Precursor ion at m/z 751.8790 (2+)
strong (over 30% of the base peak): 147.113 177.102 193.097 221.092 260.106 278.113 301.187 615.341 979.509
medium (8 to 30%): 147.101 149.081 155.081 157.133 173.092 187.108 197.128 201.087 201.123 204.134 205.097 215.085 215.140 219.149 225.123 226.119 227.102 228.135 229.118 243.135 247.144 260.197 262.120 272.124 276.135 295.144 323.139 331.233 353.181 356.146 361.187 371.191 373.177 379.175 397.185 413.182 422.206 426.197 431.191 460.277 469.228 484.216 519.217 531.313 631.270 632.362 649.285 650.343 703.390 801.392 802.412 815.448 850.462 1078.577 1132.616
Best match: GYGFVEFATAEALK (confidence 0.99)
Mods: none; Mass error: -1.2 ppm; Share of listed intensity explained: 35%; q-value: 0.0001; Taxon: Madurella mycetomatis; Residues whose order the peaks leave open: G1-Y2, F7-A8
Peaks accounted for:
147.113 y1+
193.097 a2+
221.092 b2+
260.106 b3-H2O+
260.197 y2+
272.124 int. AEA
278.113 b3+
331.233 y3+
460.277 y4+
531.313 y5+
632.362 y6+
850.462 y8+
979.509 y9+
1078.577 y10+

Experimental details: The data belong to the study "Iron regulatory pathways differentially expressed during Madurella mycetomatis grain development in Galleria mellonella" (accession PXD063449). Biological source: Madurella mycetomatis. Madurella mycetomatis grain formation was studied in a Galleria mellonella larval infection model by transcriptomics. Conditions of this sample: strain: MM55; material: mycelia; treatment: iron limitation; time: 7 days; medium: iron-deplete yeast nitrogen base with glucose and glutamine, pH 6.5; extract: SDS lysate, FASP tryptic digest. Protein digestion was performed with trypsin. Mass spectrometer: Q Exactive. Fragmentation method: HCD.